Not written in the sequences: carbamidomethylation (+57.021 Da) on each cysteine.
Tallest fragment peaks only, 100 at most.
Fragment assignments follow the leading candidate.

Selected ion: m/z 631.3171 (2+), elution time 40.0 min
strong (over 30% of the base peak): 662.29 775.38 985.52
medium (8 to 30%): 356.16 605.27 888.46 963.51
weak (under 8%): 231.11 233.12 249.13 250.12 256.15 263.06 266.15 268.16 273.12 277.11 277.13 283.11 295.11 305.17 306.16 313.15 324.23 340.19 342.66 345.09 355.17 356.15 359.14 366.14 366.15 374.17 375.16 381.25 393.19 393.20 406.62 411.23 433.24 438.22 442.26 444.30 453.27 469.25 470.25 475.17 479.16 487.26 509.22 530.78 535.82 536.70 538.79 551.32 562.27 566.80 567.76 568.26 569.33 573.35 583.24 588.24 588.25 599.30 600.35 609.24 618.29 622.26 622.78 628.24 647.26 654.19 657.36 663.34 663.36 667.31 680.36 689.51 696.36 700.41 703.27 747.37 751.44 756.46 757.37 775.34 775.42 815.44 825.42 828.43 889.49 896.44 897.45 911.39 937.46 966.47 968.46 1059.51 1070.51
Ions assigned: 306.16 (y2 +MR), 393.19 (y3 +S), 605.27 (y5 +PD), 662.29 (y6 +G), 775.38 (y7 +L), 888.46 (y8 +I), 985.52 (y9 +P), 566.80 (y10^2 +F), 277.11 (b2 +EF), 374.17 (b3 +P), 487.26 (b4 +I), 600.35 (b5 +L), 657.36 (b6 +G), 588.24 (y5-NH3), 757.37 (y7-H2O), 356.16 (b3-H2O), 469.25 (b4-H2O), 249.13 (a2), 268.16 (internal-LGP), 324.23 (internal-PIL), 381.25 (internal-PILG)
Putative peptide: EFPILGPDSMR
Est. probability: 0.99
Not ruled out: none in contention
PTMs: none | Monoisotopic mass: 1260.6173 Da | Bond coverage: 8 of 10 | From protein: Outer membrane protein, hypothetical (BruAb1_0920, Q57DK0) | Residues: 146-156 | Protein's organism: Brucella abortus

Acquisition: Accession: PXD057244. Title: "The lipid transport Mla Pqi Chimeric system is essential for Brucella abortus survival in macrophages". Taxonomy: Brucella abortus. Conditions of this sample: material: cell lysate; extract: Strep-tag affinity pull-down of MpcA (MagStrep XT beads). The protease here was trypsin. Instrument for these spectra: timsTOF Pro.